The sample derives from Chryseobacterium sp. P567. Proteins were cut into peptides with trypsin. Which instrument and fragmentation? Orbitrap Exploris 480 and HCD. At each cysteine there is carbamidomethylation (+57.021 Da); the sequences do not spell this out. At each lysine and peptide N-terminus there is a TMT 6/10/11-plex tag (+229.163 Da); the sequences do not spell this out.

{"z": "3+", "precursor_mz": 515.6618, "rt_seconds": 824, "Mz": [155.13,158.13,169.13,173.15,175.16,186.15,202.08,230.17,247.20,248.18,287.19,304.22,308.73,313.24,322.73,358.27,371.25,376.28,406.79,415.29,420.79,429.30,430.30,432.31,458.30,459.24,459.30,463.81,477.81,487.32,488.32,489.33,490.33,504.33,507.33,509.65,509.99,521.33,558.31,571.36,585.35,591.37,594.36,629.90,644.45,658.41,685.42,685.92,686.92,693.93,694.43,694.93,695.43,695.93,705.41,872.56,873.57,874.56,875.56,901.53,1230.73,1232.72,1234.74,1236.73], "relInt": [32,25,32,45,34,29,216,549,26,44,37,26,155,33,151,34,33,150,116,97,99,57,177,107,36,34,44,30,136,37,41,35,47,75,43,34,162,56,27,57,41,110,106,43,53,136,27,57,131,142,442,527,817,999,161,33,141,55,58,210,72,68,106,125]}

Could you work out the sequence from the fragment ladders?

The neutral mass of the precursor (m/z 515.6618, 3+) is 1543.964 Da.

Start at 19.018 (water plus a proton) and follow the y series from the C-terminus:
y1 376.28: +357.26 = K(+229.16)
y2 504.33: +128.05 = Q
y3 591.37: +87.04 = S
y4 705.41: +114.04 = N
y6 901.53: +196.12 = a gap that could be P + V
From the last y ion to the whole peptide (MH+): 643.44 = a gap that could be G + K(+229.16), after taking off the terminal +229.16

b series read N-terminus first; origin at a proton (1.007):
b1 287.19: +286.18 = G with the terminal +229.16
b2 644.45: +357.26 = K(+229.16)

These steps get as far as GK[gap 196.12]NSQK, leaving the gaps open.

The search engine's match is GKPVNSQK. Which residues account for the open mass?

196.12: PV, 196.121 by calculation
Calculated mass 1543.965 Da; observed 1543.964 Da.

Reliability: 99%
Assignments: intact tag at 230.17; y6 at 901.53; precursor-NH3+++ at 509.99; y4 at 705.41; b2++ at 322.73; y1 at 376.28; b5++ at 477.81; y3 at 591.37; b4++ at 420.79; y2 at 504.33; b6++ at 521.33; b2 at 644.45; y7++ at 629.90; b7++ at 585.35; b1 at 287.19; y1-H2O at 358.27; precursor-H2O+++ at 509.65; b3++ at 371.25